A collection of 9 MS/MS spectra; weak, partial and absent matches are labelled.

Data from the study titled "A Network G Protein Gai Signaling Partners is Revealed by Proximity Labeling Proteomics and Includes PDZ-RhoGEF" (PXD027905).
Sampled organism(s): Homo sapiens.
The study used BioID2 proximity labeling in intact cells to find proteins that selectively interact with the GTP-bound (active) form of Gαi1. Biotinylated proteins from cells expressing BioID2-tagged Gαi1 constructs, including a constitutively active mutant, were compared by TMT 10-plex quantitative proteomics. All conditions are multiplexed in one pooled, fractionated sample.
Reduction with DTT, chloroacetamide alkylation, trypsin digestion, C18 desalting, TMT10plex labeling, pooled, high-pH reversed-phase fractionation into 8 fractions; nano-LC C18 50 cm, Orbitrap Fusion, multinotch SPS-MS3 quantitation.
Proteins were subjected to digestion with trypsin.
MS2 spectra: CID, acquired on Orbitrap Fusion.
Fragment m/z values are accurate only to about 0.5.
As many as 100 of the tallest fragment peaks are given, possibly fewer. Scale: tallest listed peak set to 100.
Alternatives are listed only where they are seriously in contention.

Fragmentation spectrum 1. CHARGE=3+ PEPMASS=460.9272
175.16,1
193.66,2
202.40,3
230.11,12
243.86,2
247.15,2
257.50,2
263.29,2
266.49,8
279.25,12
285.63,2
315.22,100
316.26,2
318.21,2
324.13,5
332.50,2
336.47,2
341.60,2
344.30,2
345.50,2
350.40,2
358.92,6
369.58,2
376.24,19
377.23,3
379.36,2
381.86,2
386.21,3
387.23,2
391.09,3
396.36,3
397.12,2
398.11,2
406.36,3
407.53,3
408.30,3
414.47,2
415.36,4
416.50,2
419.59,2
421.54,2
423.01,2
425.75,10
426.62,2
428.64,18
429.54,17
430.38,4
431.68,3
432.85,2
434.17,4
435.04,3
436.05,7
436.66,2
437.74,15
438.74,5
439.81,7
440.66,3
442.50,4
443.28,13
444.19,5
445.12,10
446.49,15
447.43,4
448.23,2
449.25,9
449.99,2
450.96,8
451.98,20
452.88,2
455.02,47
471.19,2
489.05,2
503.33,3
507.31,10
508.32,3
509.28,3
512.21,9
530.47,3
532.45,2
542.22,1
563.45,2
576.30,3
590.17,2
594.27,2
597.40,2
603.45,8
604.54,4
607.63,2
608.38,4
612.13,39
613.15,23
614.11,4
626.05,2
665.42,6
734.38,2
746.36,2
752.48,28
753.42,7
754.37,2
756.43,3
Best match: (tmt)-RQDSGTMK(tmt) (prob. 99%)
Marked peaks:
* 315.22 = b(3)^2+
* 455.02 = precursor-H2O^3+
* 752.48 = y(5)
* 376.24 = y(1)
* 428.64 = b(6)-H2O^2+
* 437.74 = b(6)^2+
* 507.31 = y(2)
* 753.42 = y(5) M+1
* 665.42 = y(4)
* 608.38 = y(3)
* 377.23 = y(1) M+1
* 508.32 = y(2) M+1
* 386.21 = b(1)

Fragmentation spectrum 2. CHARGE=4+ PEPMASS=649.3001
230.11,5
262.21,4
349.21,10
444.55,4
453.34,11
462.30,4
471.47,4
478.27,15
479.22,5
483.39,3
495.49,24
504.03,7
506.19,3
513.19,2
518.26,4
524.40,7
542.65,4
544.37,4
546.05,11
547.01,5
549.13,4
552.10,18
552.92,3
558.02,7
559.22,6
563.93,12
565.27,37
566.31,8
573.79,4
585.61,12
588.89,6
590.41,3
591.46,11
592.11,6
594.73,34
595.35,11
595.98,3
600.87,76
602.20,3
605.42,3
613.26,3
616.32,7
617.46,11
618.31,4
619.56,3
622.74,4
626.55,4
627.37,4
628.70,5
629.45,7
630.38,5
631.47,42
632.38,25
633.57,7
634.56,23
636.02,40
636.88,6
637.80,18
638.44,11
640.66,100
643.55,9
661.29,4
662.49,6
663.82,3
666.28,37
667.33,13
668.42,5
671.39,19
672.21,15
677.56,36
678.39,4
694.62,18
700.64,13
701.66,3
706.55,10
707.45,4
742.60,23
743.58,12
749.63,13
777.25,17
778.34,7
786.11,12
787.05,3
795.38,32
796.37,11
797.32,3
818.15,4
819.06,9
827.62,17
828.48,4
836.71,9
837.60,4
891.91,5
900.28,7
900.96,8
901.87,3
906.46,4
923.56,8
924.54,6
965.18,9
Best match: (tmt)-VSSSASSSSHHEASTQETSESSR (prob. 99%)
Marked peaks:
* 600.87 = b(16)^3+
* 565.27 = y(5)
* 666.28 = y(6)
* 677.56 = b(18)^3+
* 795.38 = y(7)
* 495.49 = b(13)^3+
* 742.60 = b(13)^2+
* 478.27 = y(4)
* 749.63 = b(20)^3+
* 667.33 = y(6) M+1
* 786.11 = b(14)^2+
* 796.37 = y(7) M+1
* 349.21 = y(3)
* 836.71 = b(15)^2+ or y(15)^2+
* 965.18 = b(17)^2+
* 566.31 = y(5) M+1
* 923.56 = y(8)
* 924.54 = y(8) M+1
* 479.22 = y(4) M+1
* 661.29 = b(5)
* 262.21 = y(2)
* 590.41 = b(4)

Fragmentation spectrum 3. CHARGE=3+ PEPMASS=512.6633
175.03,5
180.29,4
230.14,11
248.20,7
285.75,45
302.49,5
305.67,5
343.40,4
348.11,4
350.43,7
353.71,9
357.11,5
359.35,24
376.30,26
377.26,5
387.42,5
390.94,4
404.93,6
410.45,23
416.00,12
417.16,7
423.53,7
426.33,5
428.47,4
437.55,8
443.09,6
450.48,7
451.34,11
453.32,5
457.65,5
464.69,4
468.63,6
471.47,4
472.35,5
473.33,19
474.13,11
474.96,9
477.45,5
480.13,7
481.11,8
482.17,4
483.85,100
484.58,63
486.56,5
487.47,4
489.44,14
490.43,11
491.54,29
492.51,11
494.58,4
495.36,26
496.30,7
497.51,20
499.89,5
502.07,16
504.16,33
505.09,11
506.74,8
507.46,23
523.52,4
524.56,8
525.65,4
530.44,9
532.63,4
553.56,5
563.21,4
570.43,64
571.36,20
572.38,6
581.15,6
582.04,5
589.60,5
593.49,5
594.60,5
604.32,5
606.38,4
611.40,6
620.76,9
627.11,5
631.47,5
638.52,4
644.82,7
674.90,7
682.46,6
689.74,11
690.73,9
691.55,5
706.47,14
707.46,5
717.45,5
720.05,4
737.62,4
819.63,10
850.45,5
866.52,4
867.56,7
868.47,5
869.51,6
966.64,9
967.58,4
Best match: (tmt)-LHLLLM(ox)PPK(tmt) (prob. 99%)
Marked peaks:
* 483.85 = b(6)^2+
* 570.43 = y(3)
* 285.75 = y(3)^2+
* 376.30 = y(1)
* 359.35 = y(4)^2+ or y(1)-NH3
* 410.45 = b(5)^2+
* 571.36 = y(3) M+1
* 473.33 = y(2)
* 706.47 = b(4)
* 416.00 = y(5)^2+
* 819.63 = b(5)
* 353.71 = b(4)^2+
* 966.64 = b(6)
* 707.46 = b(4) M+1
* 377.26 = y(1) M+1
* 717.45 = y(4)
* 593.49 = b(3)
* 343.40 = b(1)
* 967.58 = b(6) M+1

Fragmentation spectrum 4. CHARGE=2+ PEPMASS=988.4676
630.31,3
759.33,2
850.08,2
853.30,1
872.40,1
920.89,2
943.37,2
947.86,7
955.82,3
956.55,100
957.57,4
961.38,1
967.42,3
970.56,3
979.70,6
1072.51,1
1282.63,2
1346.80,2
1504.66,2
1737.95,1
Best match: (tmt)-LEGNM(ox)NEALEYYER (prob. 90%)
Marked peaks:
* 979.70 = precursor-H2O^2+
* 630.31 = y(4)
* 759.33 = y(5)
* 943.37 = y(7)
* 1504.66 = y(12)
* 872.40 = y(6)
* 1072.51 = y(8)

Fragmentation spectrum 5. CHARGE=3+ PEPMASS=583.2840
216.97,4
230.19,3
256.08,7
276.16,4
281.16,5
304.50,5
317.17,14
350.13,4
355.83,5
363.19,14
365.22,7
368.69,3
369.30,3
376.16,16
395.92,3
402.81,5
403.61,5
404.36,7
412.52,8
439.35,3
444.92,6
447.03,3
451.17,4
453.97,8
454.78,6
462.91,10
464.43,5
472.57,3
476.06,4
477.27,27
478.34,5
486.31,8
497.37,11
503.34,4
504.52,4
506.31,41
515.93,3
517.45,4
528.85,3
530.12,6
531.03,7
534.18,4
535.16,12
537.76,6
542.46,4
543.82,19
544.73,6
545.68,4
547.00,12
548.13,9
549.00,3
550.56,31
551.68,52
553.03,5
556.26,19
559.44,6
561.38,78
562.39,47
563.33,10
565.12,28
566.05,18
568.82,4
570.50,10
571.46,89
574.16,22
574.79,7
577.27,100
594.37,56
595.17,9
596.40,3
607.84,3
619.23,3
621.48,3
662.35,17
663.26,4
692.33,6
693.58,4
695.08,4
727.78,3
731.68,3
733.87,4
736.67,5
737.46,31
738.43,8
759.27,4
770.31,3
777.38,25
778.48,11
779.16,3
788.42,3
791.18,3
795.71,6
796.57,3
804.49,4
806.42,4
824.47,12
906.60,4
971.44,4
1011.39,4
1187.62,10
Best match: (tmt)-SPPPESM(ox)DTPTSTR (prob. 99%)
Marked peaks:
* 577.27 = precursor-H2O^3+
* 561.38 = y(5)
* 594.37 = b(9)^2+
* 506.31 = y(9)^2+
* 737.46 = b(5)
* 477.27 = b(7)-H2O^2+
* 777.38 = y(7)
* 543.82 = b(8)^2+
* 662.35 = y(6)
* 317.17 = b(1)
* 363.19 = y(3)
* 824.47 = b(6)
* 497.37 = y(9)-H2O^2+
* 778.48 = y(7) M+1
* 462.91 = y(8)^2+
* 1187.62 = b(9)
* 738.43 = b(5) M+1
* 663.26 = y(6) M+1
* 971.44 = b(7)
* 276.16 = y(2)
* 1011.39 = y(9)
* 806.42 = b(6)-H2O
* 619.23 = y(11)^2+

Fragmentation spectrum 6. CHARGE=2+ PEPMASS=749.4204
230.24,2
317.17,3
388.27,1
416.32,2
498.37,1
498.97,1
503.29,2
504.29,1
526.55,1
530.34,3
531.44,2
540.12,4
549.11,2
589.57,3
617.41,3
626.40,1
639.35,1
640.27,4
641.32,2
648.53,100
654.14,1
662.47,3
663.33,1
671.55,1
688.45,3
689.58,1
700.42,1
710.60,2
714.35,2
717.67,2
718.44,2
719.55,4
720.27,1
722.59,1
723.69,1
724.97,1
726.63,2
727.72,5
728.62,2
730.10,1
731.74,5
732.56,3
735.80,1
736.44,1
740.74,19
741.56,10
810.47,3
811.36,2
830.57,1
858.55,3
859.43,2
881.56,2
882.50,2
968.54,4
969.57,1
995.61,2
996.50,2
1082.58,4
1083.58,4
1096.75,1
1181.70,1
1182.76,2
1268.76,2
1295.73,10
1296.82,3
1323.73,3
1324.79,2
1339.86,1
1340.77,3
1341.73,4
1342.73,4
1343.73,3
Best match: (tmt)-SVNSAGLHTVQR (prob. 99%)
Marked peaks:
* 740.74 = precursor-H2O^2+
* 1295.73 = a(11)
* 640.27 = y(5)
* 1082.58 = y(10)
* 968.54 = y(9)
* 662.47 = b(11)^2+
* 858.55 = b(7)
* 317.17 = b(1)
* 617.41 = b(4)
* 810.47 = y(7)
* 1323.73 = b(11)
* 530.34 = b(3)
* 688.45 = b(5)
* 503.29 = y(4)
* 416.32 = b(2)
* 995.61 = b(8)
* 859.43 = b(7) M+1
* 1324.79 = b(11) M+1
* 811.36 = y(7) M+1
* 641.32 = y(5) M+1
* 689.58 = b(5) M+1
* 969.57 = y(9) M+1

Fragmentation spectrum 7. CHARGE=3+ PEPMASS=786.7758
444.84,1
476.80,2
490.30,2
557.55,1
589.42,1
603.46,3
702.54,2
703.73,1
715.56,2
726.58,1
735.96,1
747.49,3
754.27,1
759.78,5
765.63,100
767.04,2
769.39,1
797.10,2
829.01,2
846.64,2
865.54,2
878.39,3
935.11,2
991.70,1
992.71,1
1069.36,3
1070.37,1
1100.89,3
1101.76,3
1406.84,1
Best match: (tmt)-M(ox)MSK(tmt)PQTSGAYVLNK(tmt) (prob. 65%) / (tmt)-MM(ox)SK(tmt)PQTSGAYVLNK(tmt) (prob. 25%)
These differ only in where the modification sits.
Marked peaks (best match):
* 603.46 = y(3)
* 747.49 = b(10)^2+
* 878.39 = b(12)^2+
* 829.01 = b(11)^2+
* 1406.84 = y(11)

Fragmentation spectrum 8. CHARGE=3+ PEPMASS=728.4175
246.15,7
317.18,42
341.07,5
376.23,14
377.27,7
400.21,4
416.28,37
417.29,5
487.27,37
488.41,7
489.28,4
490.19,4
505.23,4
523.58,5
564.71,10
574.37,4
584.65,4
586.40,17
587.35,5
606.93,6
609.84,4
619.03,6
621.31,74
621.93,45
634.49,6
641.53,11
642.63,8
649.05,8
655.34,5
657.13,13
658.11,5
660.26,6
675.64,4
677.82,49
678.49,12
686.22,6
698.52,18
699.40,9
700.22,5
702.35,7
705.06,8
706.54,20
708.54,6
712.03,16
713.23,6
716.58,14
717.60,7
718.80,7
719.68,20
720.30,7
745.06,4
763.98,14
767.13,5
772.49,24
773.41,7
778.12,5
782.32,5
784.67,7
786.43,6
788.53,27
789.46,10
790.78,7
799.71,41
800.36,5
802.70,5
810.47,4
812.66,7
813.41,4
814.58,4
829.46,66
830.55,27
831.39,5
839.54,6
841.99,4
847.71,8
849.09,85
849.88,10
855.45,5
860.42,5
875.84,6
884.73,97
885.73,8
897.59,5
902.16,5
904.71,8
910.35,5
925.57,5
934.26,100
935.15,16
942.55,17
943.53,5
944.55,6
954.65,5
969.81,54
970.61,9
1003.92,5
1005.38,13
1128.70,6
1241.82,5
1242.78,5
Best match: (tmt)-VALQFPDQLLGDAVAVAAR (prob. 99%)
Marked peaks:
* 934.26 = b(16)^2+
* 884.73 = b(15)^2+
* 849.09 = b(14)^2+
* 621.31 = b(9)^2+
* 829.46 = y(9)
* 969.81 = b(17)^2+
* 677.82 = b(10)^2+
* 317.18 = y(3)
* 799.71 = b(13)^2+
* 416.28 = y(4)
* 487.27 = y(5)
* 788.53 = b(5)
* 830.55 = y(9) M+1
* 772.49 = y(8)
* 706.54 = b(11)^2+
* 698.52 = y(14)^2+
* 942.55 = y(10)
* 586.40 = y(6)
* 763.98 = b(12)^2+
* 1005.38 = b(18)^2+
* 641.53 = b(4)
* 789.46 = b(5) M+1
* 488.41 = y(5) M+1
* 246.15 = y(2)
* 773.41 = y(8) M+1
* 1128.70 = b(8)
* 587.35 = y(6) M+1
* 943.53 = y(10) M+1
* 1241.82 = b(9)
* 417.29 = y(4) M+1
* 400.21 = b(2)

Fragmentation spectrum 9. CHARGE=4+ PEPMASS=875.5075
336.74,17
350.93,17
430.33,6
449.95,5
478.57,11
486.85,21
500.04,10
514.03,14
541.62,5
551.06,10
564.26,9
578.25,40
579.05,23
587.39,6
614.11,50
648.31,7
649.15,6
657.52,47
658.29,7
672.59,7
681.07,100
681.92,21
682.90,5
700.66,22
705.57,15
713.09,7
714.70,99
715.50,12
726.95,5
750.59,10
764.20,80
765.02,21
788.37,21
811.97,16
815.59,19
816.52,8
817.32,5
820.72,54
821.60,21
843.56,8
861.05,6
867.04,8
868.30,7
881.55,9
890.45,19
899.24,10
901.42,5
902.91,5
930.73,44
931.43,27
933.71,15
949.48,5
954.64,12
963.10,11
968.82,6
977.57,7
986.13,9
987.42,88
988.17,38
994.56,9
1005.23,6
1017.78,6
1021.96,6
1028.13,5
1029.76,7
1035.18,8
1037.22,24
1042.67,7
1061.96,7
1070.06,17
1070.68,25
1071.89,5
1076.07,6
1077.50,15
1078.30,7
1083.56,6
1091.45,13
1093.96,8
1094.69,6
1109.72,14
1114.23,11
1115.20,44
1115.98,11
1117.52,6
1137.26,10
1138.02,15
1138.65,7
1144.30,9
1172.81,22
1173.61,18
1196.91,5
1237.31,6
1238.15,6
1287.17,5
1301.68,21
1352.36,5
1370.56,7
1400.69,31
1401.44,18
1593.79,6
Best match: (tmt)-K(tmt)IPTGAEASNVLVGEVDFLERPIIAFVR (prob. 99%)
Marked peaks:
* 681.07 = y(11)^2+
* 714.70 = b(10)^2+
* 987.42 = y(17)^2+
* 764.20 = b(11)^2+
* 820.72 = b(12)^2+
* 614.11 = b(8)^2+
* 657.52 = b(9)^2+
* 930.73 = y(16)^2+
* 578.25 = b(7)^2+
* 1400.69 = y(26)^2+
* 700.66 = b(2)
* 1172.81 = y(21)^2+
* 1301.68 = y(24)^2+
* 815.59 = y(7)
* 350.93 = b(2)^2+
* 1070.06 = b(17)^2+
* 514.03 = b(6)^2+
* 963.10 = b(15)^2+
* 478.57 = b(5)^2+
* 1137.26 = y(20)^2+
* 551.06 = y(9)^2+
* 816.52 = y(7) M+1
* 1093.96 = y(19)^2+
* 1138.65 = b(7)-NH3
* 672.59 = a(2)
* 1237.31 = y(22)^2+
* 1083.56 = y(9)-NH3
* 449.95 = b(4)^2+